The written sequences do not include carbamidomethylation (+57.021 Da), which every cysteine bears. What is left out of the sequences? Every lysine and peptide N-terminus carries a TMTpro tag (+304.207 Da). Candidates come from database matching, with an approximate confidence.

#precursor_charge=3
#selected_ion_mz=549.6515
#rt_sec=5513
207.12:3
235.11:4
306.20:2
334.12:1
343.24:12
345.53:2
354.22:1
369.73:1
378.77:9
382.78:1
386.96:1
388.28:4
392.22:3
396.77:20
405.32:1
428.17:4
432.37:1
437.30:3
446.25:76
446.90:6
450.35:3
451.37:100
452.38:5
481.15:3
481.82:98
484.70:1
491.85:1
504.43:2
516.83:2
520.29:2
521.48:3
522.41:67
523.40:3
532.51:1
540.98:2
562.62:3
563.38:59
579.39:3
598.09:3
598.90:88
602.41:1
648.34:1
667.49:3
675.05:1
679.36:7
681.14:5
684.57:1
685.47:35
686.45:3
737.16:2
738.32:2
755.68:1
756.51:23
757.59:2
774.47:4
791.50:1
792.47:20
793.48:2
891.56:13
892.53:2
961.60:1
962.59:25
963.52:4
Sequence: MENLVAYAK
Reliability: confident
Could also be: none close
Monoisotopic mass: 1645.9359 Da | Precursor mass error: -1.9 ppm | Share of listed intensity explained: 90% | Protein: CREB-binding protein (CREBBP, Q92793) | Species: Homo sapiens | Observed mass: 1645.933 Da
Matched peaks: y1+ +K (451.37) | y2+ +A (522.41) | y3+ +Y (685.47) | y3++ (343.24) | y4+ +A (756.51) | y4++ (378.77) | b3+ +MEN (679.36) | b4+ +L (792.47) | b4++ (396.77) | b5+ +V (891.56) | b5++ (446.25) | b6+ +A (962.59) | b6++ (481.82) | b7++ +Y (563.38) | b8++ +A (598.90) | y2-H2O+ (504.43) | y3-H2O+ (667.49) | b4-H2O+ (774.47) | b5-H2O++ (437.30) | y1+ isotope (452.38) | y2+ isotope (523.40) | y3+ isotope (686.45) | y4+ isotope (757.59) | b4+ isotope (793.48) | b5+ isotope (892.53) | b6+ isotope (963.52)

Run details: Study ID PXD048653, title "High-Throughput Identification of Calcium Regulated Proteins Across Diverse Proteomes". This one is from Homo sapiens. The sample: strain: HEK293T; material: cell lysate, soluble fraction after heating; treatment: thermal gradient 42-62 °C (PISA); fraction: 2. The protease used was trypsin. Precursors were fragmented using CID; instrument: Orbitrap Eclipse. MS2 resolution: low (0.5 m/z tolerance).